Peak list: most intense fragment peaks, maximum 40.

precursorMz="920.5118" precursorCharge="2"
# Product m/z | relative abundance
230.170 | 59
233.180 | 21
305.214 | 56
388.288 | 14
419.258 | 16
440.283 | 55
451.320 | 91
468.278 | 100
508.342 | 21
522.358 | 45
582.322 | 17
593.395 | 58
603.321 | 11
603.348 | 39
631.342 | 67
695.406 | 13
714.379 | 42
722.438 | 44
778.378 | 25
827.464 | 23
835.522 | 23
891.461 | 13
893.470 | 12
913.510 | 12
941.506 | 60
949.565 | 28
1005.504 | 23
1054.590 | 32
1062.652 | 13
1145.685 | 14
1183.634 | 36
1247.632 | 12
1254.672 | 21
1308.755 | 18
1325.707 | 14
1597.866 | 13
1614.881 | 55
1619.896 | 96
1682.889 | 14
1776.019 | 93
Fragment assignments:
451.32	y1 +K(tmtpro)
522.36	y2 +A
593.40	y3 +A
722.44	y4 +E
835.52	y5 +I
949.57	y6 +N
1062.65	y7 +L
468.28	b1 +(tmtpro)-Y
631.34	b2 +Y
778.38	b3 +M(ox)
891.46	b4 +L
1005.50	b5 +N
1247.63	b7 +IE
1145.69	y8-CH4SO
1308.76	y9-CH4SO
714.38	b3-CH4SO
827.46	b4-CH4SO
941.51	b5-CH4SO
1054.59	b6-CH4SO
1183.63	b7-CH4SO
1254.67	b8-CH4SO
1325.71	b9-CH4SO
440.28	a1
603.35	a2
305.21	whole tag
Likeliest peptide: (tmtpro)-YYM(ox)LNIEAAK(tmtpro)
Match probability: 99%
Elemental formula: C72[13C]14H136N14[15N]4O23S
Monoisotopic mass: 1839.0098 Da
Mass error: -0.4 ppm
Matched intensity: 67%
Backbone bonds with an ion: 9 of 9
Taxon: Homo sapiens
Precursor neutral mass: 1839.009 Da

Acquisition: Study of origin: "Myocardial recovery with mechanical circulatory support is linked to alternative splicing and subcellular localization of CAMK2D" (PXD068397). Sample from Homo sapiens. The protease here was trypsin. Analysis was carried out on Q Exactive HF-X. These are deconvoluted peaks, so an ion of higher charge, the precursor included, can appear at its 1+ m/z.